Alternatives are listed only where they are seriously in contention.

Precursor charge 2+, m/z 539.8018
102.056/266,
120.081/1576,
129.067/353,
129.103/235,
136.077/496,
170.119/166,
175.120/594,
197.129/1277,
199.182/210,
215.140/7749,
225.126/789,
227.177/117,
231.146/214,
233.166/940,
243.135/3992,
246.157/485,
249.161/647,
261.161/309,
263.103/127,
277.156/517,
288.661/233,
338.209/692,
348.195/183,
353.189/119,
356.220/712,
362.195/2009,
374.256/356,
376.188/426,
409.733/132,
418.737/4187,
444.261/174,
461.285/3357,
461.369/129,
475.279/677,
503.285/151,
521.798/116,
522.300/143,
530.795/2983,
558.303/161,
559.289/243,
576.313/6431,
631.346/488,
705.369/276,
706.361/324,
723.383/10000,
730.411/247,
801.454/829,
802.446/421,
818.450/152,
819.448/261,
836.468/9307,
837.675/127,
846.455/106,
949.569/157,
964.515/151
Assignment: EILFDSKAR
Match confidence: 99%
Competing matches: n/a
Elemental formula: C48H79N13O15 | Theoretical neutral mass: 1077.5819 Da | Mass error: +6.7 ppm | Explained intensity: 90% | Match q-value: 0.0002 | Residues whose order the peaks leave open: none
Fragment assignments:
y6: 723.38
y7: 836.47
a2: 215.14
y5: 576.31
y7^2: 418.74
b2: 243.14
y4: 461.29
precursor-H2O^2: 530.80
y6^2: 362.20
imm(F): 120.08
internal LF-CO: 233.17
b2-H2O: 225.13
b3: 356.22
b3-H2O: 338.21
y8^2: 475.28
y1: 175.12
y2: 246.16
internal LFD: 376.19
y3: 374.26
y6-NH3: 706.36
internal LF: 261.16
y6-H2O: 705.37
a1: 102.06
y7-NH3: 819.45
y5-NH3: 559.29
y5^2: 288.66
y4^2: 231.15
internal IL-CO: 199.18
y4-NH3: 444.26
y5-H2O: 558.30
y7-H2O: 818.45
b4: 503.29
y7-H2O^2: 409.73
internal FD: 263.10
y6-H2O^2: 353.19
internal IL: 227.18
Further peaks fit a co-eluting peptide: LYAVAGQEVK (2+, m/z 539.30): b2 277.16, b3 348.20, y6 631.35, y7 730.41, y8 801.45, y9 964.52

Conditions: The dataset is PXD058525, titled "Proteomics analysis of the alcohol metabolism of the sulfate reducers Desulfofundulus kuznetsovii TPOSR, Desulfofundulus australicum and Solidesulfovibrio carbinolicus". Conditions of this sample: material: cells; genotype: wild type; treatment: electron donor: ethanol; dose: 20 mM; medium: sulfate basal medium with cobalt and vitamin B12; time: mid-exponential phase. The protein sample was treated with trypsin for digestion. Recorded with HCD fragmentation (instrument: Orbitrap Exploris 480).